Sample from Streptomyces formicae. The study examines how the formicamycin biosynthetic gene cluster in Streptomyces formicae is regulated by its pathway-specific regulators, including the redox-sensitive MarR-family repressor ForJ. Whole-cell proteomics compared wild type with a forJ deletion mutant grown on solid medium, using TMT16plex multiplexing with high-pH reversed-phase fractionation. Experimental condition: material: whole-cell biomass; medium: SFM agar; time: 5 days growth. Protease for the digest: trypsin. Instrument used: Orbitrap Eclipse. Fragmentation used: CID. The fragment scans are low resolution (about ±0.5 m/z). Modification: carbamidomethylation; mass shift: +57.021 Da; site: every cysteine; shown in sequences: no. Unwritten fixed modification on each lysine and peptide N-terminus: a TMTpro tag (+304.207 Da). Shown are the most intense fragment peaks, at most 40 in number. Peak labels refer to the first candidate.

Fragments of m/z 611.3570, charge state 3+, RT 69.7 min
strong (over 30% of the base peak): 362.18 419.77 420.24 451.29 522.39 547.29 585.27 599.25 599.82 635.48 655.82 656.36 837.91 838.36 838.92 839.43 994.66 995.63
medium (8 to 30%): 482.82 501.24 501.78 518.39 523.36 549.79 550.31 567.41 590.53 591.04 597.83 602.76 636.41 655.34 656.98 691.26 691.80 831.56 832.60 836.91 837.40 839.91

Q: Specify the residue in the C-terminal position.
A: K, that is, lysine.

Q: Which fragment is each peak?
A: b3++ = 362.18; b4++ = 419.77; y1+ = 451.29; b5++ = 501.24; y2+ = 522.39; b6++ = 549.79; b7++ = 599.25; y3+ = 635.48; y3+ isotope = 636.41; b8++ = 655.82; b9++ = 691.80; y5+ = 831.56; b4+ = 838.36; y6+ = 994.66

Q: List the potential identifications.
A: RFDDYPVLAK
Reliability: high

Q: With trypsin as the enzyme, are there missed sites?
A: 1; cleavage was missed after R1.

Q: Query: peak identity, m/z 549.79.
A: The ion b6++ gives the peak at m/z 549.79; it corresponds to the first 6 residues (RFDDYP), charge 2+.